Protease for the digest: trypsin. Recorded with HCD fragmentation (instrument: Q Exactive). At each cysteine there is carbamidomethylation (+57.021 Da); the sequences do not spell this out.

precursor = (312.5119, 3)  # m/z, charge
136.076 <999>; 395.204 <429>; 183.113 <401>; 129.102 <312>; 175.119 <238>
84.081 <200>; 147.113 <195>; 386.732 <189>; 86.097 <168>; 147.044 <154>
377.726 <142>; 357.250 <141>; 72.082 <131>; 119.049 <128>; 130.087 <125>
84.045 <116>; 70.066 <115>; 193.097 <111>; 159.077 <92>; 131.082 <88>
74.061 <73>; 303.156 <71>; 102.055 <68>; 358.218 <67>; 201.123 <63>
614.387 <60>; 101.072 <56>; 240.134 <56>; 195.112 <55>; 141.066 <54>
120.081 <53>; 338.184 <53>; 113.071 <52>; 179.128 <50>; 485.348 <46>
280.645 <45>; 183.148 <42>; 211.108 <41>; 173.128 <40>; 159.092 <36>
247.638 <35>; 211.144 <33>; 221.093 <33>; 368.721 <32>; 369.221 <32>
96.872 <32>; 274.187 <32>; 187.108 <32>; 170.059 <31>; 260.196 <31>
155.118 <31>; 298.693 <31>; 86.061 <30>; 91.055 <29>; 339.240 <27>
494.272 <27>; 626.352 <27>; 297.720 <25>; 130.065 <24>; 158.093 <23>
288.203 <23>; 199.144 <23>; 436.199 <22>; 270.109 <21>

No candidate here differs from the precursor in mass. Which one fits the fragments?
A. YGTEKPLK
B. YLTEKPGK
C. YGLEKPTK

Answer: A
The counts of b and y ions that match are 11 for A, 4 for B and 6 for C.

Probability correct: 99%
Annotation: imm. P at 70.066 | y1^2 at 74.061 | imm. E-18 at 84.045 | imm. K-17 at 84.081 | imm. L/I at 86.097 | imm. E at 102.055 | y1-18 at 129.102 | y1-17 at 130.087 | internal GT-28 at 131.082 | imm. Y at 136.076 | internal GT-18 at 141.066 | y1 at 147.113 | internal GT at 159.077 | y3^2 at 179.128 | internal PL-28 at 183.148 | a2 at 193.097 | internal PL at 211.144 | b2 at 221.093 | y2 at 260.196 | y5-18^2 at 298.693 | y3-18 at 339.240 | y3 at 357.250 | y6^2 at 358.218 | y7-18^2 at 377.726 | y7^2 at 386.732 | b7^2 at 395.204 | y4 at 485.348 | y5 at 614.387